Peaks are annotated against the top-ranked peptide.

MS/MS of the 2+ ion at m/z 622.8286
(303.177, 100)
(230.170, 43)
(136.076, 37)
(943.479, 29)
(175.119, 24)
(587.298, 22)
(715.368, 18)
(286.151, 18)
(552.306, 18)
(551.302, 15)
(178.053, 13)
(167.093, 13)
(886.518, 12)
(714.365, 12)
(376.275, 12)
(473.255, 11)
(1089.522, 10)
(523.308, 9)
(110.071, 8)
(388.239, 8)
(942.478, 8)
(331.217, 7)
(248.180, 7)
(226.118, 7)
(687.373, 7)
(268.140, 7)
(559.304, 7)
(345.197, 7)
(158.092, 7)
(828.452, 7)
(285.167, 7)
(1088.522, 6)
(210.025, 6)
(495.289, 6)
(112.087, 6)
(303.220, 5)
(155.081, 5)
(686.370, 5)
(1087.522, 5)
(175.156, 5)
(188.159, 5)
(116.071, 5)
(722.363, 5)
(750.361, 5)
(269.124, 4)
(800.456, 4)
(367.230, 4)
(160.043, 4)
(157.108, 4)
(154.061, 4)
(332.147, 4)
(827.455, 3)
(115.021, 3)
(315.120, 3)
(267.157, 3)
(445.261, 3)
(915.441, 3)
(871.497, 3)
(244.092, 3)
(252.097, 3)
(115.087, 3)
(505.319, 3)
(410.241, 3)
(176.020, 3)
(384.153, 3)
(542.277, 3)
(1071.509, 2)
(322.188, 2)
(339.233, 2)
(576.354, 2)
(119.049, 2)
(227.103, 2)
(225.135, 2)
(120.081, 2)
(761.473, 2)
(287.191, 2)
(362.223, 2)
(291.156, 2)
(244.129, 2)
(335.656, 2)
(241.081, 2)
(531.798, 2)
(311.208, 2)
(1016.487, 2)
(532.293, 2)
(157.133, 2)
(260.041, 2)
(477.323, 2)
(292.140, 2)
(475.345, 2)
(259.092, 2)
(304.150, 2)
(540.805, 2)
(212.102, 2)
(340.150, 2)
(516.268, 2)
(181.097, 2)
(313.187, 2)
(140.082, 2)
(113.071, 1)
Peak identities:
- 112.087: R-NH3 immonium
- 136.076: Y immonium
- 157.108: y1-H2O
- 158.092: y1-NH3
- 175.119: y1
- 230.170: whole tag
- 285.167: y2-H2O
- 286.151: y2-NH3
- 303.177: y2
- 303.220: a1
- 331.217: b1
- 384.153: int. GYY
- 388.239: b2
- 523.308: a3
- 551.302: b3
- 686.370: a4
- 714.365: b4
- 827.455: b5
- 942.478: b6
Top hit: [TMT6plex]-TGYYLDQR
Probability correct: 99%
Mods: a TMT 6/10/11-plex tag on the N-terminus
Formula: C53[13C]4H86N13[15N]O17
Monoisotopic mass: 1243.6400 Da
Error: +2.1 ppm
Intensity explained: 45%
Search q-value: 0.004
Stretches of unproven order: none

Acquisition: Digestion was done with trypsin.